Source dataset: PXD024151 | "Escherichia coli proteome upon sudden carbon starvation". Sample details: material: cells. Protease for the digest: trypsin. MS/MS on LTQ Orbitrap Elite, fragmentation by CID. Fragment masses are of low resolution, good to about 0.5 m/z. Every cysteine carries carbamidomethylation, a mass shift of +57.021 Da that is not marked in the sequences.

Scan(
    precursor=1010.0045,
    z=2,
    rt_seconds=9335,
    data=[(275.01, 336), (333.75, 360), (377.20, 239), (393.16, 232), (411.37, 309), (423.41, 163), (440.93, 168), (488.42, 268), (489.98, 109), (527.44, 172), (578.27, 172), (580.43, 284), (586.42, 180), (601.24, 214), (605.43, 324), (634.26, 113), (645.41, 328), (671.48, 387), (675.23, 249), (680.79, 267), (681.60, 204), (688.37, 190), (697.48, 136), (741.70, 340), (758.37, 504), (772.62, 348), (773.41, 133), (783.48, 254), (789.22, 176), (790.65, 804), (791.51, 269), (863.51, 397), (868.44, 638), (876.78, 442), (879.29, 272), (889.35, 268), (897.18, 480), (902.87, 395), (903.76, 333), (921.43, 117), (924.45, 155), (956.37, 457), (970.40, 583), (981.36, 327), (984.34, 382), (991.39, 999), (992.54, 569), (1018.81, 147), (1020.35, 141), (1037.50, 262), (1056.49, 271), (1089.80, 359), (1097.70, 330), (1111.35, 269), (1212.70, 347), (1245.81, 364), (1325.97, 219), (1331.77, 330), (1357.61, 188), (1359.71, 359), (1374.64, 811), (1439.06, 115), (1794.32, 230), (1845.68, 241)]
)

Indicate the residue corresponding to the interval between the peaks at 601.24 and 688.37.
The residue mass of serine (S) is 87.03, which matches the gap of 87.13.

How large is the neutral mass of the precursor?
Taking the proton mass 1.00728 off the m/z and then multiplying by 2 gives 2017.994 Da.

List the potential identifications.
#1 [-17.0265]-QDFLNSLTVEMLNQDLR (almost certain)

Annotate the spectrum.
b12 1374.64
y6 758.37
y15++ 897.18
y11 1331.77
y5 645.41
y7 889.35
b7-H2O 783.48
b5 601.24
b6 688.37
b12-NH3 1357.61

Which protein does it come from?
Protein YhjJ (yhjJ, P37648), residues 422 to 438.

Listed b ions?
b5, b6 and b12.

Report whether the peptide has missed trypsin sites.
No, none.

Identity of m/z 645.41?
The ion y5 accounts for m/z 645.41: the last 5 residues (NQDLR), charge 1+.